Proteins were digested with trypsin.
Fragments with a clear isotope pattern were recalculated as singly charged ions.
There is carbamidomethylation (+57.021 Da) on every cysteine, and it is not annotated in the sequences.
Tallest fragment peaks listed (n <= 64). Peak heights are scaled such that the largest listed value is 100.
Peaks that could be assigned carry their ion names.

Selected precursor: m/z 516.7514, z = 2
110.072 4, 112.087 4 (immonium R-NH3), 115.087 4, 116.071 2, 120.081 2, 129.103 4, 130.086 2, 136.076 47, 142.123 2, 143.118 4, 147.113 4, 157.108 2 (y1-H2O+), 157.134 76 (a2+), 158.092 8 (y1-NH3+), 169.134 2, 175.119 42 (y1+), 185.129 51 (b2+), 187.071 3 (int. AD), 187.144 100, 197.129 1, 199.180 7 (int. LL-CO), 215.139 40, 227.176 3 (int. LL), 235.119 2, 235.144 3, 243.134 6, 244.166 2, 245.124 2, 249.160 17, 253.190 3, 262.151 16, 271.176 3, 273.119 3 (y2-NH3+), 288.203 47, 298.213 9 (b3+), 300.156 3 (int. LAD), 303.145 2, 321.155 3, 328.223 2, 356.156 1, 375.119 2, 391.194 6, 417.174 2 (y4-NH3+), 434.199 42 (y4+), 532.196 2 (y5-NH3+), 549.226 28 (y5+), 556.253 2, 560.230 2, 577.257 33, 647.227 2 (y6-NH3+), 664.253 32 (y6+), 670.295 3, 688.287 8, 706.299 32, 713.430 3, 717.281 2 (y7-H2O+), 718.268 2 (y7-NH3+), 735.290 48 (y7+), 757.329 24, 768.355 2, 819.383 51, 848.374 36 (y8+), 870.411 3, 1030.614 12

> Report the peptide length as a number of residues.
The peptide is 10 residues long.

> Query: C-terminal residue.
Arginine, written R.

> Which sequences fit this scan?
ALLADDGSDR (secure)

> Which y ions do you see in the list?
y1, y4, y5, y6, y7 and y8.

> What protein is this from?
tryptophan--tRNA ligase (LOC126910655, A0A9R0DLN8, Spodoptera frugiperda), residues 222 to 231 (shared; other genes: 1).

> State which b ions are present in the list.
b2 and b3.

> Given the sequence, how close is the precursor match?
Calculation gives m/z 516.7515, hence an error of -0.1 ppm.